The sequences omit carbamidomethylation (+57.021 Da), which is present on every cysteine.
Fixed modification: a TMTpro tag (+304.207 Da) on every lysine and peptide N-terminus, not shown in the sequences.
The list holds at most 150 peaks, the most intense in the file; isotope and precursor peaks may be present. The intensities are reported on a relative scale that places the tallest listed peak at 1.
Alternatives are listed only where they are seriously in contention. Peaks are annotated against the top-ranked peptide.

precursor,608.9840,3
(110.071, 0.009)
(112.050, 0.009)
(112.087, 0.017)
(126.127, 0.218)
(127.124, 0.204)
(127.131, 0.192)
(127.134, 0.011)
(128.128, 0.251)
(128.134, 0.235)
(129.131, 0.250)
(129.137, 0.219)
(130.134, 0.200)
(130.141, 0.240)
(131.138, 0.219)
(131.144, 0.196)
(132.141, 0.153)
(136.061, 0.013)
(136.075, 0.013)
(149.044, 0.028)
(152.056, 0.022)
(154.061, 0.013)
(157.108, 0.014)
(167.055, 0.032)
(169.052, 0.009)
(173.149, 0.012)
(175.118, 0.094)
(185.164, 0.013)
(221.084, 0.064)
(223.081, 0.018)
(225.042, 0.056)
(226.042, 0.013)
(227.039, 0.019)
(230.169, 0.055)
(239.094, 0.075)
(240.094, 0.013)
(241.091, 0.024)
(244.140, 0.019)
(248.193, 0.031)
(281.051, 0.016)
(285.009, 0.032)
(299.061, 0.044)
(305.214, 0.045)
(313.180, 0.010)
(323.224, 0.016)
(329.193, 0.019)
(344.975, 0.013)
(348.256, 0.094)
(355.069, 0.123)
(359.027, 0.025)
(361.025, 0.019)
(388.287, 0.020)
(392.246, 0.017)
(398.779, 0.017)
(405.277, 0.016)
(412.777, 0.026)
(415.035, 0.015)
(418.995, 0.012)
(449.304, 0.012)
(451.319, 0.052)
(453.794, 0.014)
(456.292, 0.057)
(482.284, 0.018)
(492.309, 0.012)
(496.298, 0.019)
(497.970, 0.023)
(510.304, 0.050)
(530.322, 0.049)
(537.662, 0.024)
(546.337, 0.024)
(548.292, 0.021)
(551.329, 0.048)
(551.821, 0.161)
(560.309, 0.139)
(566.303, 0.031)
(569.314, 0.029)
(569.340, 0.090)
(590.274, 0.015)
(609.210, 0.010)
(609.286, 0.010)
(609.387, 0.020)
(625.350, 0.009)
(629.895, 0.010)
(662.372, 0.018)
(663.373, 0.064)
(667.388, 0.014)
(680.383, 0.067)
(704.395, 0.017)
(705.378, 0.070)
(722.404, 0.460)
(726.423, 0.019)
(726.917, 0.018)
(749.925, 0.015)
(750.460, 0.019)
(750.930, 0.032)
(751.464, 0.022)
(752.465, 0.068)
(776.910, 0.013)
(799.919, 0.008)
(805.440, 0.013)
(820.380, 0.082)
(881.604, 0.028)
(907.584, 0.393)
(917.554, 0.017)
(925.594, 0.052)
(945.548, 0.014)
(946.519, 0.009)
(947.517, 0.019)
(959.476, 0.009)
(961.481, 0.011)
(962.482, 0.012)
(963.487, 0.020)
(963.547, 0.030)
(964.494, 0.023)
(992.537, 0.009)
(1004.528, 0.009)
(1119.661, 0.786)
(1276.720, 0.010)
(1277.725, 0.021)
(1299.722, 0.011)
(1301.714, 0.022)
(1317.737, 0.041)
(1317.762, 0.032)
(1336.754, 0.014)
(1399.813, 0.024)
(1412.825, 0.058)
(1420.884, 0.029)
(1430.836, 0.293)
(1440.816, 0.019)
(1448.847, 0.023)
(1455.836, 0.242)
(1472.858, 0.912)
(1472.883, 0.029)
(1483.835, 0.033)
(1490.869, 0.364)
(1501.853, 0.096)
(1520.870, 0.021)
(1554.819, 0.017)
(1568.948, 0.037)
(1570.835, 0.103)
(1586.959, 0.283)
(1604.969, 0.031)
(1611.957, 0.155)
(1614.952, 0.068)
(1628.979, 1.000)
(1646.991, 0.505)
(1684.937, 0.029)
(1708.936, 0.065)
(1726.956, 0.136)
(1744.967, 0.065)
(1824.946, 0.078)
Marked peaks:
R-NH3 immonium: 112.087
reporter: 126.127
reporter: 127.124
reporter: 127.131
reporter: 127.134
reporter: 128.128
reporter: 128.134
reporter: 129.131
reporter: 129.137
reporter: 130.134
reporter: 130.141
reporter: 131.138
reporter: 131.144
reporter: 132.141
y1-H2O: 157.108
y1: 175.118
y2-H3PO4: 244.140
whole tag: 305.214
y5-H3PO4++: 313.180
b1: 392.246
b2++: 412.777
y5-H3PO4: 625.350
y6-H3PO4: 722.404
y6: 820.380
b3-H3PO4: 907.584
a7: 1455.836
b7: 1483.835
p: 1824.946
Ranking:
- SKT(ph)PPRQS(ph)R - 90%
Molecular formula: C59[13C]14H129N19[15N]4O26P2 | Theoretical neutral mass: 1823.9305 Da | Intensity explained: 34% | Cleavages seen: 5 of 8 | From protein: Serine/arginine repetitive matrix protein 2 (Srrm2, Q8BTI8) | Neutral mass: 1823.930 Da

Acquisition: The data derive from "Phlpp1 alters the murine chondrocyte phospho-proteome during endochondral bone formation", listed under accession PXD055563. This sample is of Mus musculus origin. Sample conditions: material: chondrocytes; extract: phosphopeptide enriched (Fe-NTA); fraction: 12. Peptides were produced with trypsin as the protease. Instrument: Orbitrap Fusion Lumos.